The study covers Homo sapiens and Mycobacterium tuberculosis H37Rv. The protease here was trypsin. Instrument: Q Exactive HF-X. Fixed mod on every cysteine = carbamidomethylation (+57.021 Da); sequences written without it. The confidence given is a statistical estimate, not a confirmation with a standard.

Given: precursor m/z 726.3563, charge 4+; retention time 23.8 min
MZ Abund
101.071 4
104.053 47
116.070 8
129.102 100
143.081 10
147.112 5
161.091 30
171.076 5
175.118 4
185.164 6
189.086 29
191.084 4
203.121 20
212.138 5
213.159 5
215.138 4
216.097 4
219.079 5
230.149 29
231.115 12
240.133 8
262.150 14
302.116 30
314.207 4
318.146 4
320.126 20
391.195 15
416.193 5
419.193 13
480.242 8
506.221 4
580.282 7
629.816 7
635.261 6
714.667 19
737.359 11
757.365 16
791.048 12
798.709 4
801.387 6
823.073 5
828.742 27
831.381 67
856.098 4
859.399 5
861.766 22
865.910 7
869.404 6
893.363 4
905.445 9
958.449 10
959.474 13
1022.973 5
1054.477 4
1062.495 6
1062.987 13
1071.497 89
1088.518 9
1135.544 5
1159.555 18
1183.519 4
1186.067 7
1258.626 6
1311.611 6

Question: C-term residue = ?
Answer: Arginine, i.e. R.

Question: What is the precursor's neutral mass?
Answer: 2901.396 Da. Working: subtract the proton mass 1.00728 from the m/z, then multiply by 4.

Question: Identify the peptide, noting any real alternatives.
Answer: TSMVITKPEGQEQSQVAEKPVEDESR (very strong, 99%)

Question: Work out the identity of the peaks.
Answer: 1071.497 -> y19++, 831.381 -> y7+, 104.053 -> immonium M, 302.116 -> b3-H2O+, 161.091 -> a2+, 230.149 -> int. TK, 189.086 -> b2+, 828.742 -> y22+++, 861.766 -> y23+++, 203.121 -> int. MV-CO, 320.126 -> b3+, 714.667 -> y19+++, 1159.555 -> y10+, 757.365 -> y20+++, 391.195 -> y3+, 262.150 -> y2+, 959.474 -> y8+, 1062.987 -> y19-NH3++, 419.193 -> b4+, 231.115 -> int. MV, 791.048 -> y21+++, 737.359 -> y13++, 958.449 -> y17++, 905.445 -> y24+++, 1088.518 -> y9+, 480.242 -> y8++, 580.282 -> y10++, 629.816 -> y11++, 865.910 -> y15++, 1186.067 -> y21++, 1258.626 -> y11+, 185.164 -> int. VI-CO, 1062.495 -> y19-H2O++, 801.387 -> y14++, 635.261 -> y5+, 1022.973 -> y18++, 171.076 -> b2-H2O+, 219.079 -> int. SM, 213.159 -> int. VI, 1135.544 -> y20++, 416.193 -> y7++, 212.138 -> int. TK-H2O, 215.138 -> int. IT, 191.084 -> int. SM-CO, 318.146 -> int. SMV, 506.221 -> y4+, 101.071 -> immonium Q, 216.097 -> int. QS, 314.207 -> int. VIT, 175.118 -> y1+

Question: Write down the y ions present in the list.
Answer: y1, y2, y3, y4, y5, y7, y8, y9, y10, y11, y13, y14, y15, y17, y18, y19, y20, y21, y22, y23 and y24.